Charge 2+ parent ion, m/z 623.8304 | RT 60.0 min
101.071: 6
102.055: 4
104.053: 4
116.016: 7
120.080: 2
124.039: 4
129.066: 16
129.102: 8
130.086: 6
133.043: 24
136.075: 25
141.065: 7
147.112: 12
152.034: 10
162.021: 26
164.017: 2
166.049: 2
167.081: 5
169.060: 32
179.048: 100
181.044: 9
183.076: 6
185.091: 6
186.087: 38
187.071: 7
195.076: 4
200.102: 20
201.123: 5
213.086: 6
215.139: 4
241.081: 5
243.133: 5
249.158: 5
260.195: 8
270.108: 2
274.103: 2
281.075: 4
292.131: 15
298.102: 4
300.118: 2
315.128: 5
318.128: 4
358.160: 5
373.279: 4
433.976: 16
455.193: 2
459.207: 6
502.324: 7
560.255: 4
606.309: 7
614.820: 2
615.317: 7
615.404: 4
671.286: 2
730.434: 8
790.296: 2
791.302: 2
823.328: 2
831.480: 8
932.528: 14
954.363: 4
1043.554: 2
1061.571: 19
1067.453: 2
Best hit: GQETTDIEILK [confident, 99%]
Modified residues: none | Theoretical neutral mass: 1245.6452 Da | Precursor mass error: +0.8 ppm | Share of listed intensity explained: 36% | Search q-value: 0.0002 | Protein: Aminopeptidase (bma-pam-1, A0A0H5S2I9) | Position in protein: 65-75 | Organism: Brugia malayi | Precursor neutral mass: 1245.646 Da | Order taken from the database: G1-Q2
Explained peaks: {"186.087": "b2", "169.060": "b2-NH3", "1061.571": "y9", "932.528": "y8", "147.112": "y1", "831.480": "y7", "260.195": "y2", "730.434": "y6", "129.102": "y1-H2O", "502.324": "y4", "615.317": "precursor-NH3++", "130.086": "y1-NH3", "101.071": "immonium Q", "459.207": "int TDIE", "315.128": "b3", "358.160": "int DIE", "102.055": "immonium E", "373.279": "y3", "615.404": "y5", "298.102": "b3-NH3", "318.128": "int TTD", "1043.554": "y9-H2O", "614.820": "precursor-H2O++", "300.118": "int TTD-H2O"}

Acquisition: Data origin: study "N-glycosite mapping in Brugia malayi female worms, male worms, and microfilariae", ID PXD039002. The origin of the sample is Brugia malayi. Recorded for this sample: material: whole worms; time: adult female; treatment: PNGase F deglycosylation in 18O water; extract: total tryptic peptides (no enrichment). The sample was digested using trypsin. Fragmentation was carried out by HCD, with Q Exactive as the instrument.